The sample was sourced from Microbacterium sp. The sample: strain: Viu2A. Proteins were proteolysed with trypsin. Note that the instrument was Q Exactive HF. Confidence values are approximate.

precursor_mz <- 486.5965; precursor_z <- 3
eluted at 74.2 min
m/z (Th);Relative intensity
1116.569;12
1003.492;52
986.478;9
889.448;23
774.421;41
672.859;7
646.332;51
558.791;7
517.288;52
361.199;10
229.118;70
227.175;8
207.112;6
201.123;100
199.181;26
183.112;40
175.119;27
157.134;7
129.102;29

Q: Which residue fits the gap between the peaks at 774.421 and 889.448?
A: The distance between the peaks is 115.027, which fits the residue mass of aspartate (D), 115.027.

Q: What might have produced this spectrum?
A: LDILNDKEGVWR
How sure: very high

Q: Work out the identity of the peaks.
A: y1 = 175.119, int. IL-CO = 199.181, a2 = 201.123, int. IL = 227.175, b2 = 229.118, y2 = 361.199, y4 = 517.288, y9²⁺ = 558.791, y5 = 646.332, y11²⁺ = 672.859, y6 = 774.421, y7 = 889.448, y8-NH3 = 986.478, y8 = 1003.492, y9 = 1116.569

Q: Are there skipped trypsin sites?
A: Missed cleavage count: 1; located after K7.

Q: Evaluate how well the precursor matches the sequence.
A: m/z (calc) = 486.5964; error = +0.2 ppm.

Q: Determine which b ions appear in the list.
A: b2.

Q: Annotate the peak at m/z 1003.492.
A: m/z 1003.492 is identified as y8, representing the last 8 residues (NDKEGVWR), charge 1+.